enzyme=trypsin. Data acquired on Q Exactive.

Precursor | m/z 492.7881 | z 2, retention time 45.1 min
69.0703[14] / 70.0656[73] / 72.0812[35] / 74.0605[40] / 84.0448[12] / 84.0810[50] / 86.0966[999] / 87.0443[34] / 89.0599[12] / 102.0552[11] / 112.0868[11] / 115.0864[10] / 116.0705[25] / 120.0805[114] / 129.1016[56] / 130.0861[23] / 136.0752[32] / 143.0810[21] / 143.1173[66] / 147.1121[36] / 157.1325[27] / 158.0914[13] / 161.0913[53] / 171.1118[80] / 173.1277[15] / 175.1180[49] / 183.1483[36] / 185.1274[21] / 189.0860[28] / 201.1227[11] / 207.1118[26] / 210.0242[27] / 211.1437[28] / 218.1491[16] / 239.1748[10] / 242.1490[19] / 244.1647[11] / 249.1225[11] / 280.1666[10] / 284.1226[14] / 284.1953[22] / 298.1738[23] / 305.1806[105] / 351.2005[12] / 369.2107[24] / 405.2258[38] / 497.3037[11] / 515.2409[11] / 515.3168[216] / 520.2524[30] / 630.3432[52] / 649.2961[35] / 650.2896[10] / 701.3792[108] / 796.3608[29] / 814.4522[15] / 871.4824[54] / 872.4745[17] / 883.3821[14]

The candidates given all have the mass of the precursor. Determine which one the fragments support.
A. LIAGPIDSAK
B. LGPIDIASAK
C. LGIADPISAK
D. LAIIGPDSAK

Answer: C (LGIADPISAK). The b and y ions that match come to 5 for A, 6 for B, 9 for C and 5 for D.

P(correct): 99%
Fragment ions: 70.07: imm(P) | 84.08: imm(K-NH3) | 86.10: imm(L/I) | 129.10: y1-H2O | 130.09: y1-NH3 | 143.12: a2 | 147.11: y1 | 157.13: IA-CO internal | 171.11: b2 | 183.15: PI-CO internal | 185.13: IA internal | 201.12: y2-NH3 | 211.14: PI internal | 218.15: y2 | 242.15: GIA internal | 280.17: PIS-H2O internal | 284.12: ADP internal | 284.20: b3 | 298.17: PIS internal | 305.18: y3 | 369.21: PISA internal | 497.30: y5-H2O | 515.32: y5 | 630.34: y6 | 701.38: y7 | 871.48: y9
Likely also present: TSFEDVMR [z=2] - 175.12: y1 | 189.09: b2 | 405.23: y3 | 520.25: y4 | 649.30: y5 | 796.36: y6